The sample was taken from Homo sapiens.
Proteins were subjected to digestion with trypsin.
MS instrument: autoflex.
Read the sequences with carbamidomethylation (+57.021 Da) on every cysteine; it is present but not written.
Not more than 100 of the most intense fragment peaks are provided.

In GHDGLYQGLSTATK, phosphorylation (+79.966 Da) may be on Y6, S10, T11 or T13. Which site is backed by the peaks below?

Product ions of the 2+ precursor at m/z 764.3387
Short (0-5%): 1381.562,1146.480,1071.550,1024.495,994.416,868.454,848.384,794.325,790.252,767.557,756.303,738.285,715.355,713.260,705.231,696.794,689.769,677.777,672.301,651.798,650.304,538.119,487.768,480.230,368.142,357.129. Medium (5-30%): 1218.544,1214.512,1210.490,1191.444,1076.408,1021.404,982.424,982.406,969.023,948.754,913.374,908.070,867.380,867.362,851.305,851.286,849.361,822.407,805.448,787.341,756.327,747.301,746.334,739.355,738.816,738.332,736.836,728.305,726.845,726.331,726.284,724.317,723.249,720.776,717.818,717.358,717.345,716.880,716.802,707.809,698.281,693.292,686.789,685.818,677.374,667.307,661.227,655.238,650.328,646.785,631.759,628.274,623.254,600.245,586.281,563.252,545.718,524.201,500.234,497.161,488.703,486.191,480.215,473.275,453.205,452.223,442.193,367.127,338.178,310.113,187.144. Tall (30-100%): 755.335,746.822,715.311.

The peptide is GHDGLY[+79.9663]QGLSTATK; the site is Y6. Y6 fits y7 at 677.374, b7 at 851.305 and b9 at 1021.404; the alternative, S10, fails to. Placement on Y6 fits y7 at 677.374, b7 at 851.305 and b9 at 1021.404; placement on T11 does not. Y6, not T13, is consistent with y7 at 677.374, b7 at 851.305 and b9 at 1021.404.

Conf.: 99%
Fragment annotation:
m/z 677.374: y7
m/z 805.448: y8
m/z 667.307: y12++
m/z 310.113: b3
m/z 367.127: b4
m/z 480.215: b5
m/z 723.249: b6
m/z 851.305: b7
m/z 1021.404: b9
m/z 1381.562: b13
m/z 705.231: b6-H2O
m/z 545.718: b10-H2O++
m/z 631.759: b12-H2O++
m/z 452.223: a5
m/z 715.355: p-H3PO4++
m/z 755.335: p-H2O++